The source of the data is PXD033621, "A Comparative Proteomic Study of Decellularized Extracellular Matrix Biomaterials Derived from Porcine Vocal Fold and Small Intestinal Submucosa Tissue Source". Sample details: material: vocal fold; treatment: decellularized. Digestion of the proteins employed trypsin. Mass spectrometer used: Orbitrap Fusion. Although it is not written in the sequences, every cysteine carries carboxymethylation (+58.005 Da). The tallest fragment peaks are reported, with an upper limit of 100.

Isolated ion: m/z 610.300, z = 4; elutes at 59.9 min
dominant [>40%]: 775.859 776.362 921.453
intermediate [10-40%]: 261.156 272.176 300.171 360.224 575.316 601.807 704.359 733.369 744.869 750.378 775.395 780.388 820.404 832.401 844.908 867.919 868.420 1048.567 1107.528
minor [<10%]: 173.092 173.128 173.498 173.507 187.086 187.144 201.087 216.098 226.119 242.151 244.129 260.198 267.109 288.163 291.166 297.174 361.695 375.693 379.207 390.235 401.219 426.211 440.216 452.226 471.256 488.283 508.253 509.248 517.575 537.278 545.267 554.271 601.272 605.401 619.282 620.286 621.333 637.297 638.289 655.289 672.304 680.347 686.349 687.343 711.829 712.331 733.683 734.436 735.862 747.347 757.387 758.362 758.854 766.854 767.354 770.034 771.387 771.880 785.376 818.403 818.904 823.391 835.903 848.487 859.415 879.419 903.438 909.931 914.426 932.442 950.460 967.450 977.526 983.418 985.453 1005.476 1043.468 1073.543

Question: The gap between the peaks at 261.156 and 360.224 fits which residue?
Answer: gap=99.068; residue=valine (V); residue mass=99.068

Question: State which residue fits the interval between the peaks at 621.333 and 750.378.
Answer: The spacing of 129.045 matches glutamate (E), whose residue mass is 129.043.

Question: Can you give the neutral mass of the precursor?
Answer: 2437.171 Da = 4 × (m/z − 1.00728).

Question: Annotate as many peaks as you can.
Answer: 173.092 [internal EA-CO]; 201.087 [internal EA]; 216.098 [internal SQ]; 242.151 [b2]; 244.129 [y2-NH3]; 261.156 [y2]; 267.109 [internal HE]; 288.163 [y5++]; 360.224 [y3]; 375.693 [b6++]; 379.207 [b3]; 440.216 [b7++]; 471.256 [y4-NH3]; 488.283 [y4]; 508.253 [b4]; 517.575 [b13+++]; 575.316 [y5]; 621.333 [b5]; 680.347 [y12++]; 686.349 [y6-H2O]; 704.359 [y6]; 735.862 [y13-H2O++]; 744.869 [y13++]; 750.378 [b6]; 757.387 [y7-H2O]; 758.362 [y7-NH3]; 766.854 [b13-H2O++]; 767.354 [b13-H2O++ isotope]; 771.387 [y14-H2O++]; 771.880 [y14-NH3++]; 775.395 [y7]; 775.859 [b13++]; 776.362 [b13++ isotope]; 780.388 [y14++]; 823.391 [b14-H2O++]; 832.401 [b14++]; 835.903 [y15-H2O++]; 844.908 [y15++]; 867.919 [b15++]; 868.420 [b15++ isotope]; 879.419 [b7]; 932.442 [b16++]; 950.460 [b8]; 967.450 [b17-NH3++]

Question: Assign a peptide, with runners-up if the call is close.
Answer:
* LQHELEEAEERADIAESQVNK (firm, 99%)

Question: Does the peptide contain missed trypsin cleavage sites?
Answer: 1 missed: after R11.

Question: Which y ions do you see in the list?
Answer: y2, y3, y4, y5, y6, y7, y12, y13, y14 and y15.

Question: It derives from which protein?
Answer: Myosin-2 (MYH2, Q9TV63), residues 1903 to 1923; number of other genes with the same peptide: 19.